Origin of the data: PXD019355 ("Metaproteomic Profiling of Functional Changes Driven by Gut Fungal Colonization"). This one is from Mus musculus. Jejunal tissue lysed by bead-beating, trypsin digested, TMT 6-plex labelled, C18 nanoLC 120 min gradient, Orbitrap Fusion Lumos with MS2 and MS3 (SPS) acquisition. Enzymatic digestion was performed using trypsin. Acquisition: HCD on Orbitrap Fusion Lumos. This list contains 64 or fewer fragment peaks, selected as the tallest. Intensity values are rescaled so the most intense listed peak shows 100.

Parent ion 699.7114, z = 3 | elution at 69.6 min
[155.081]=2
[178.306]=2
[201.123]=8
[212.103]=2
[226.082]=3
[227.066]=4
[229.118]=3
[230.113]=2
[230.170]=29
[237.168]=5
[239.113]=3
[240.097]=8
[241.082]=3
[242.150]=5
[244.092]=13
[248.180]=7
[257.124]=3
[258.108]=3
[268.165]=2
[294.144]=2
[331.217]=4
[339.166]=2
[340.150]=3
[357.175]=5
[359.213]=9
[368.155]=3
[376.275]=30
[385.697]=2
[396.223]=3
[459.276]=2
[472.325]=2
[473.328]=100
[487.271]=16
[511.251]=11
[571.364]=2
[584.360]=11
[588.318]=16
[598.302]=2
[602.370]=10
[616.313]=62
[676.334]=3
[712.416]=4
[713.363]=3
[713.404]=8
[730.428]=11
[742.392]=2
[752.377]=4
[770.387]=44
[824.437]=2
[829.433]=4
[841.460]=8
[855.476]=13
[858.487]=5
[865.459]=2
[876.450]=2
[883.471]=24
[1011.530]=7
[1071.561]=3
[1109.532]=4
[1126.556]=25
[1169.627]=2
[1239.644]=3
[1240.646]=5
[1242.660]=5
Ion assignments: y1 = 376.275, y2 = 473.328, y2(2+) = 237.168, y3 = 602.370, y4 = 730.428, y5 = 858.487, b1 = 359.213, b2 = 487.271, b3 = 616.313, b4 = 713.363, b5 = 770.387, b6 = 883.471, b7 = 1011.530, b8 = 1126.556, b9 = 1239.644, y3-H2O = 584.360, y4-H2O = 712.416, y4-NH3 = 713.404, y5-NH3 = 841.460, b3-H2O = 598.302, b5-H2O = 752.377, b6-H2O = 865.459, b8-NH3 = 1109.532, a1 = 331.217, a2 = 459.276, a3 = 588.318, a5 = 742.392, a6 = 855.476, internal PG = 155.081, internal DL-CO = 201.123, internal DL = 229.118, internal QE-CO = 230.113, internal QE-H2O = 240.097, internal LQ = 242.150, internal QD = 244.092, internal QQ = 257.124, internal QE = 258.108, internal PGL = 268.165, internal LQD = 357.175, internal PGLQ = 396.223, internal PGLQD = 511.251, whole tag = 230.170, b9+i = 1240.646
Top hit: [TMT6plex]-EQEPGLQDLQQEPK[TMT6plex]
Confidence: 99%
Backbone bonds with an ion: 13 of 13 | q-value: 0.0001 | Source protein: Interferon alpha-inducible protein 27-like protein 2B (Ifi27l2b, Q8VC49) | Species: Mus musculus | Precursor neutral mass: 2096.112 Da